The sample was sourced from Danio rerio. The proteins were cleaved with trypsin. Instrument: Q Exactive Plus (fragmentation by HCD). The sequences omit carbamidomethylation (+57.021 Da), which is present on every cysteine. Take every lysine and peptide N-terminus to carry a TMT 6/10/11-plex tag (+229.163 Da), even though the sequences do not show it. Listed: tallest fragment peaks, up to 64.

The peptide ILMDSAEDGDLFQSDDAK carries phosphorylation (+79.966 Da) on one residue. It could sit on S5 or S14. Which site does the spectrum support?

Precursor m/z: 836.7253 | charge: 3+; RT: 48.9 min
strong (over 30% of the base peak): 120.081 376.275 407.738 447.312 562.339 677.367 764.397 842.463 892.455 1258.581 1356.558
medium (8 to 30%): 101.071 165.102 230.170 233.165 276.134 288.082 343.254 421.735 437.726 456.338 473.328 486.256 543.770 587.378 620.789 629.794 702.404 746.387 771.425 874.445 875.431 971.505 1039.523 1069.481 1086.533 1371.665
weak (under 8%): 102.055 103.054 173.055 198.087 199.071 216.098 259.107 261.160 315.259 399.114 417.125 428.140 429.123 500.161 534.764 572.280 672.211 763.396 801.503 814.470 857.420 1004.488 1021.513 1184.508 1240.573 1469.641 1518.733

With the modification on S5 there is a fit to y5 at 764.397, y6 at 892.455 and b10 at 1356.558; with it on S14 there is not. The modification is on S5: ILMDS[Phospho]AEDGDLFQSDDAK.

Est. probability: 99%
Fragment matches: 376.275 = y1, 447.312 = y2, 562.339 = y3, 677.367 = y4, 764.397 = y5, 892.455 = y6, 1039.523 = y7, 343.254 = b1, 456.338 = b2, 587.378 = b3, 702.404 = b4, 1069.481 = b7, 1184.508 = b8, 1356.558 = b10, 1469.641 = b11, 746.387 = y5-18, 874.445 = y6-18, 875.431 = y6-17, 437.726 = y6-18^2+, 1021.513 = y7-18, 771.425 = b5-98, 842.463 = b6-98, 971.505 = b7-98, 1086.533 = b8-98, 1258.581 = b10-98, 1371.665 = b11-98, 1518.733 = b12-98, 315.259 = a1, 173.055 = internal DG, 198.087 = internal QS-18, 216.098 = internal QS, 233.165 = internal LF-28, 261.160 = internal LF, 276.134 = internal FQ, 288.082 = internal DGD, 417.125 = internal EDGD, 101.071 = Q immonium, 102.055 = E immonium, 120.081 = F immonium, 230.170 = tag ion